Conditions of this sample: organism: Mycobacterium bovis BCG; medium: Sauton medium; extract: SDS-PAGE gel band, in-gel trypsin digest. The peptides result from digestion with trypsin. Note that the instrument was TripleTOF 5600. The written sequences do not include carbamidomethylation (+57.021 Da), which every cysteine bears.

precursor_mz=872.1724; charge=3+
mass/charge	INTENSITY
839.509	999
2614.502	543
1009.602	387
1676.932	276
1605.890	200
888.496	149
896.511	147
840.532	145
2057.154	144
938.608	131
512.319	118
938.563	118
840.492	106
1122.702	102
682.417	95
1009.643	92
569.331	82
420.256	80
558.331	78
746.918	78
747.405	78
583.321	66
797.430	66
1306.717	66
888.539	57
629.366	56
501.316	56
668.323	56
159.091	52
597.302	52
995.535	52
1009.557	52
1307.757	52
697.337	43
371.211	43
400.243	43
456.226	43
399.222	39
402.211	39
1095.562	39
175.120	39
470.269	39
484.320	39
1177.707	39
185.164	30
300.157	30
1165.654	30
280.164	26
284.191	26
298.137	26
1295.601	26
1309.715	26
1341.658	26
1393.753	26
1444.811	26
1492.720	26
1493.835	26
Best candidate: VLDALGLDVLPAEWLAVPLAGGGIVR (high, 99%)
Modified residues: none; Chemical formula: C122H200N30O33; Monoisotopic mass: 2613.4894 Da; Error: +2.3 ppm; Intensity explained: 68%; Backbone bonds with an ion: 15 of 25; Residues the ladder does not order: V1-A4, L5-G6, P11-E13, P18-L19, G22-V25
Interpreted peaks:
- y9, 839.509
- precursor, 2614.502
- b10, 1009.602
- b16, 1676.932
- b15, 1605.890
- b9, 896.511
- b20, 2057.154
- y10, 938.563
- y12, 1122.702
- b7, 682.417
- b6, 569.331
- y9^2, 420.256
- y6, 558.331
- b8, 797.430
- b13, 1306.717
- y7, 629.366
- y5, 501.316
- imm. W, 159.091
- internal PAEWL, 597.302
- precursor^2, 1307.757
- internal WLA, 371.211
- b4, 399.222
- y1, 175.120
- a2, 185.164
- internal LDA, 300.157